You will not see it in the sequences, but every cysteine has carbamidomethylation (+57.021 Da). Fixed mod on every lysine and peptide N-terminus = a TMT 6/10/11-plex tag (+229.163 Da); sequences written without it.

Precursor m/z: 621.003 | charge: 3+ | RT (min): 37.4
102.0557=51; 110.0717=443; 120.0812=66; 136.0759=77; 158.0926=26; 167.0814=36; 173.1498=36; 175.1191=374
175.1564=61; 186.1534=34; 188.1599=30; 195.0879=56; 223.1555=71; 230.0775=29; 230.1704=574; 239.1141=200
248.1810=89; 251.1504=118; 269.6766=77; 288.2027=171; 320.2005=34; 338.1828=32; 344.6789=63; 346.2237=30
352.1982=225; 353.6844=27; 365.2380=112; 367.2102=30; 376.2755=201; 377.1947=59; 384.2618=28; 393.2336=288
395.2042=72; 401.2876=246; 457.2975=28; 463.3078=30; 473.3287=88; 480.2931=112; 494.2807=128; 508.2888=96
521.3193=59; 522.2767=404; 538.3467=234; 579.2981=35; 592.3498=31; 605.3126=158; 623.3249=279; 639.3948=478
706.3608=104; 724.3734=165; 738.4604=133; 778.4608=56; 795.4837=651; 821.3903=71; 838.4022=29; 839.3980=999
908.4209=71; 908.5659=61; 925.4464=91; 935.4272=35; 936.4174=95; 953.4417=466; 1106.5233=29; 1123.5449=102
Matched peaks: 102.0557 is immonium E; 110.0717 is immonium H; 136.0759 is immonium Y; 158.0926 is y1-NH3; 175.1191 is y1; 223.1555 is int HL-CO; 230.0775 is int DN; 230.1704 is tag ion; 239.1141 is int TH; 251.1504 is int HL; 269.6766 is y4++; 288.2027 is y2; 320.2005 is y5++; 338.1828 is int VTH; 352.1982 is int THL; 365.2380 is a1; 384.2618 is y3-NH3; 393.2336 is b1; 395.2042 is int GVTH; 401.2876 is y3; 494.2807 is a2; 521.3193 is y4-NH3; 522.2767 is b2; 538.3467 is y4; 605.3126 is b3-H2O; 623.3249 is b3; 639.3948 is y5; 706.3608 is b4-H2O; 724.3734 is b4; 738.4604 is y6; 778.4608 is y7-NH3; 795.4837 is y7; 821.3903 is b5-H2O; 839.3980 is b5; 908.5659 is y8; 925.4464 is a6; 935.4272 is b6-H2O; 936.4174 is b6-NH3; 953.4417 is b6; 1106.5233 is b8-NH3; 1123.5449 is b8
Proposed sequence: YETTDNLGVTHLLR 0.99
Calculated mass: 1859.9944 Da
Source protein: Cytochrome b-c1 complex subunit 2, mitochondrial (uqcrc2b, Q6IQ59)
Protein's organism: Danio rerio
Residues whose order the peaks leave open: none

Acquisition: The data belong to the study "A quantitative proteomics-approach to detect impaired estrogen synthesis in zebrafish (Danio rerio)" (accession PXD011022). The origin of the sample is Danio rerio. Conditions of this sample: material: testis; time: 21 days exposure. Digest: trypsin. The mass spectrometer used for acquisition was Q Exactive.